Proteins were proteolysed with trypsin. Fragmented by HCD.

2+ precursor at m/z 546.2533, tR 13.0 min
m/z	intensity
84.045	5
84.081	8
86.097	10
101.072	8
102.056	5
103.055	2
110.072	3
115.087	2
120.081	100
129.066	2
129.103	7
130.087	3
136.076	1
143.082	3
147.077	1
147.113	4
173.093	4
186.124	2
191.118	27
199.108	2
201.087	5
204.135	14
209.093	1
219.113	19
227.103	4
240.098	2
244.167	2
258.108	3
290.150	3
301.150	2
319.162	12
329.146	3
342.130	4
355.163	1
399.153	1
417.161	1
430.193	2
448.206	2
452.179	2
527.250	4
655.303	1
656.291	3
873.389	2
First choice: FAAEEPENGK (0.90)
Calculated monoisotopic mass: 1090.4931 Da; Precursor mass error: -1.0 ppm; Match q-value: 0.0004; Observed mass: 1090.492 Da
Ions assigned: immonium E-H2O at 84.05, immonium K-NH3 at 84.08, immonium E at 102.06, int. AA-CO at 115.09, immonium F at 120.08, y1-H2O at 129.10, y1-NH3 at 130.09, int. AA at 143.08, y1 at 147.11, int. AE-CO at 173.09, y2-H2O at 186.12, a2 at 191.12, int. EP-CO at 199.11, int. AE at 201.09, y2 at 204.14, int. EP-H2O at 209.09, b2 at 219.11, int. EP at 227.10, b3 at 290.15, y3-NH3 at 301.15, y4-NH3 at 430.19, y5-NH3 at 527.25, y6-H2O at 655.30, y6-NH3 at 656.29, y8 at 873.39